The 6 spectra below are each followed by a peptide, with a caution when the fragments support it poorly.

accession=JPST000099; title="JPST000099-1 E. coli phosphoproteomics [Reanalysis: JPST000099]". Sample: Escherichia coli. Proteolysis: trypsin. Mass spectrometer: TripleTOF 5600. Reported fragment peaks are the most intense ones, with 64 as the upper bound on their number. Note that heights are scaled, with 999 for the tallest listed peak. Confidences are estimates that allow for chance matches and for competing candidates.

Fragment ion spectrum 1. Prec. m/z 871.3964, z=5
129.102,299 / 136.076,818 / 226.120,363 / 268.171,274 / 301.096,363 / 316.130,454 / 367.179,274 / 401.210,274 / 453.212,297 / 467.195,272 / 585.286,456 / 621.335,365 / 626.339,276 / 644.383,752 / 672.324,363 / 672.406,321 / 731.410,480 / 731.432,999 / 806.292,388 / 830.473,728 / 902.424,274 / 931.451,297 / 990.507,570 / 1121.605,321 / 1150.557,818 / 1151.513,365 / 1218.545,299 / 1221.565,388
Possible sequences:
#1 VSIDTSSLQYENDDLMRPDFNNDDYAIAC(+57.02)C(+57.02)VSPMIVGK, probability 0.60
Assignments: 129.102 y1-H2O+, 136.076 imm(Y), 316.130 int. SPM, 585.286 b6-H2O+, 644.383 y6+, 672.324 b7-H2O+, 731.410 y7+, 830.473 y8+, 990.507 y9+, 1150.557 y10+, 1221.565 y11+

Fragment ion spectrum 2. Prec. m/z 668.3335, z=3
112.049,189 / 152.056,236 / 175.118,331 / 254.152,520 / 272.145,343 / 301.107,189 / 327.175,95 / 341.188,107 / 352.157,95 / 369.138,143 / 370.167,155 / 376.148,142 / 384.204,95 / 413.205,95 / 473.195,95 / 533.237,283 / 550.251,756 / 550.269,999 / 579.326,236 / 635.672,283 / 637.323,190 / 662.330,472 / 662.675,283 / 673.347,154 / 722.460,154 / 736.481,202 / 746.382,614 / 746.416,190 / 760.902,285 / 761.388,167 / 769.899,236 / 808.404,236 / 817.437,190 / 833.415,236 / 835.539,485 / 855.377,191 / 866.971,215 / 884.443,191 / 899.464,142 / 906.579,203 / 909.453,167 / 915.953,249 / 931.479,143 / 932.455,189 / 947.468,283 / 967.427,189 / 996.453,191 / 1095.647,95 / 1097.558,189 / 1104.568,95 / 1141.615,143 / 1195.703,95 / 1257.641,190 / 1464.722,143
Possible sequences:
#1 ATVLGHIQRGGS(+79.97)PVPYDR, probability 0.85
Assignments: 175.118 y1+, 254.152 b3-H2O+, 376.148 int. PYD, 533.237 y4-NH3+, 550.269 y4+, 579.326 b6+, 635.672 precursor-H3PO4+++, 662.330 precursor-H2O+++, 746.382 y6+, 760.902 y14-H3PO4++, 817.437 y15-H3PO4++, 866.971 y16-H3PO4++, 915.953 y16++

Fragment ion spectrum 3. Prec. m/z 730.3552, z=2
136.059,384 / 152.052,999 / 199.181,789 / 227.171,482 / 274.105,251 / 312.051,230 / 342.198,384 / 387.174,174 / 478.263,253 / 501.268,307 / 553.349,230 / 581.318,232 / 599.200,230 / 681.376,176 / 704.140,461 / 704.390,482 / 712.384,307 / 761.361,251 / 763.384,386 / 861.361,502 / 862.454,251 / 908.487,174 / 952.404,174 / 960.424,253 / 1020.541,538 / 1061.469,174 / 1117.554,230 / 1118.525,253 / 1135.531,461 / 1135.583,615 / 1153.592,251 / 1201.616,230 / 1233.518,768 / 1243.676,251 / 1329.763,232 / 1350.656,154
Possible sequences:
#1 LIDGTVFDS(+79.97)SVAR, probability 0.55
#2 LIDGTVFDSS(+79.97)VAR, probability 0.35
The site of the modification is ambiguous.
Assignments (first sequence): 199.181 a2+, 274.105 int. DGT, 342.198 b3+, 763.384 y7-H3PO4+, 861.361 y7+, 862.454 y8-H3PO4+, 960.424 y8+, 1061.469 y9+, 1135.531 y11-H3PO4+, 1233.518 y11+

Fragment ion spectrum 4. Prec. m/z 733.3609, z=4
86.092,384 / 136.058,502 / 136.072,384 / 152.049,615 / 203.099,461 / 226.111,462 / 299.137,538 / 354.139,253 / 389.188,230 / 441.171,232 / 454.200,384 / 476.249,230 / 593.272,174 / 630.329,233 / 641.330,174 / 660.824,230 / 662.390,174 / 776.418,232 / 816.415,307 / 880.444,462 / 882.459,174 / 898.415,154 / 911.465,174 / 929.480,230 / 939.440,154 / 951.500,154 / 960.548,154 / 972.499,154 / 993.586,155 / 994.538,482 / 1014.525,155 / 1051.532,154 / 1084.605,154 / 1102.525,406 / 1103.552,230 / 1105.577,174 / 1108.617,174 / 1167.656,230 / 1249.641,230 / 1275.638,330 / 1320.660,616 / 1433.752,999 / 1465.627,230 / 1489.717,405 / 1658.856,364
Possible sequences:
#1 YYNPAIHTAAFALPQY(+79.97)LQDALASQPS, probability 0.45
#2 YYNPAIHTAAFALPQYLQDALAS(+79.97)QPS, probability 0.15
The site of the modification is ambiguous.
Assignments (first sequence): 203.099 y2+, 299.137 a2+, 441.171 b3+, 660.824 b12++, 898.415 y9-H2O+, 1102.525 b10+, 1320.660 b12+, 1658.856 b15+

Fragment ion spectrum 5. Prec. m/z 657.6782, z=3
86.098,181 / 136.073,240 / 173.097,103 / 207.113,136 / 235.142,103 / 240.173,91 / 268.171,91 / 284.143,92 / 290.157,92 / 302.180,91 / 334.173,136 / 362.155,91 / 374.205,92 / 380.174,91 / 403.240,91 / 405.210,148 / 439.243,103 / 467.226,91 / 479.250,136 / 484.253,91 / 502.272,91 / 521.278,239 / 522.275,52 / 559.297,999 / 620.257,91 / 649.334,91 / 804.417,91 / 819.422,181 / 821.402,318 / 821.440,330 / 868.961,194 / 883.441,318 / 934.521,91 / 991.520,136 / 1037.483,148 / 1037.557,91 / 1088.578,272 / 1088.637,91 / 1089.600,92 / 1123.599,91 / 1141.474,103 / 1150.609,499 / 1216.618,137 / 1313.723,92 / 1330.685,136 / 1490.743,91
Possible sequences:
#1 SFVAVHNQPGLYVGQQAR, probability 0.99
Assignments: 86.098 imm(L/I), 136.073 imm(Y), 207.113 a2+, 334.173 b3+, 405.210 b4+, 502.272 y4+, 559.297 y5+, 819.422 y15++, 821.440 y7+, 868.961 y16++, 883.441 b8+, 934.521 y8+, 991.520 y9+, 1088.578 y10+, 1150.609 b11+, 1330.685 y12+

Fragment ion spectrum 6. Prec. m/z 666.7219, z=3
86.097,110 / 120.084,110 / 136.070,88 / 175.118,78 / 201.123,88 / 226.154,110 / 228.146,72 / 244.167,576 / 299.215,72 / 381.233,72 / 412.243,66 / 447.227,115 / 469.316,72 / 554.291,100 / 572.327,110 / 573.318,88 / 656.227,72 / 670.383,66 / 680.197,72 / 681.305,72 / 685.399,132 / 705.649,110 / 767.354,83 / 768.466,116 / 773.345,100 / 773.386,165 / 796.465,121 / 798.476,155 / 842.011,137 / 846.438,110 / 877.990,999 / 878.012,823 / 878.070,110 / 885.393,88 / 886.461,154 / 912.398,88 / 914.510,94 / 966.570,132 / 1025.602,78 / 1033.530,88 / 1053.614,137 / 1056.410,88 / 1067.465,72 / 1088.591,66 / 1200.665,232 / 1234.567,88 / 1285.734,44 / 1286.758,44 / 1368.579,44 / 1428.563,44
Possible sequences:
#1 VAGIRAVEIGSFLLGRDPK, probability 0.90
Assignments: 86.097 imm(L/I), 120.084 imm(F), 226.154 y2-H2O+, 228.146 int. RA, 244.167 y2+, 685.399 y6+, 768.466 a8+, 796.465 b8+, 798.476 y7+, 877.990 b17++, 914.510 y17++, 966.570 b10+, 1025.602 a11+, 1053.614 b11+, 1200.665 b12+